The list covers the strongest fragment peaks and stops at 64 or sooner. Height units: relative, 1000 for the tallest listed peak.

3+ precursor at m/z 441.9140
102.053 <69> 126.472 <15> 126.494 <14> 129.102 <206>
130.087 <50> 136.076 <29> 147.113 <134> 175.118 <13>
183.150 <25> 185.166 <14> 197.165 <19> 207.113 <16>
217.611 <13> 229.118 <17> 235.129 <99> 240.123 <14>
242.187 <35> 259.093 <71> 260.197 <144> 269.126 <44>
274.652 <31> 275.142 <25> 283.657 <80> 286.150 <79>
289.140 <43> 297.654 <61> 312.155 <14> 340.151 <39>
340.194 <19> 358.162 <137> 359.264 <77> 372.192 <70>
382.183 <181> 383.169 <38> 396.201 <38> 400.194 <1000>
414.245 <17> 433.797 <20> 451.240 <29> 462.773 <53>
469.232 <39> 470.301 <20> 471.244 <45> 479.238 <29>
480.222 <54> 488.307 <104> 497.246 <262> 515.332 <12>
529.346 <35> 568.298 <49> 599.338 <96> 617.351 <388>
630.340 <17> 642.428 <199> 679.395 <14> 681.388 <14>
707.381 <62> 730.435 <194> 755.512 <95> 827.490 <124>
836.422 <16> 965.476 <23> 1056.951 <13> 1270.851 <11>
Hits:
1. ERNPPIEEVIK - secure
Modifications: none; Molecular formula: C58H98N16O19; Precursor mass error: +0.6 ppm; Matched intensity: 82%; Cleavages seen: 9 of 10; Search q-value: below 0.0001; Species: Sordaria macrospora; Residues whose order the peaks leave open: E1-R2
What each peak is: b3 (400.194), y5 (617.351), b4 (497.246), y1-H2O (129.102), y6 (730.435), b3-H2O (382.183), y2 (260.197), internal EEV (358.162), y1 (147.113), y7 (827.490), y4 (488.307), y5-H2O (599.338), b2 (286.150), y3 (359.264), internal EE (259.093), a3 (372.192), a1 (102.053), b6 (707.381), b5^2 (297.654), b4-NH3 (480.222), y8^2 (462.773), y1-NH3 (130.087), internal PIEEV (568.298), internal IEEV (471.244), b2-NH3 (269.126), b5-NH3^2 (289.140), internal PIEE (469.232), internal EEV-H2O (340.151), b3-NH3 (383.169), y2-H2O (242.187), b4-H2O (479.238), b8 (965.476), y4-H2O (470.301), internal EV (229.118), y7^2 (414.245), b7 (836.422), b4-H2O^2 (240.123)

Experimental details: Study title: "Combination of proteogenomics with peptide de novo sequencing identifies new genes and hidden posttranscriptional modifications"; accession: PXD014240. The material is from Sordaria macrospora. Sample conditions: strain: R19027 (wild type); genotype: wild type; genome: PRJNA391581; material: mycelium; time: 7 days; medium: BMM liquid medium; method: trypsin digestion, pH 8. Proteolysis was carried out with trypsin.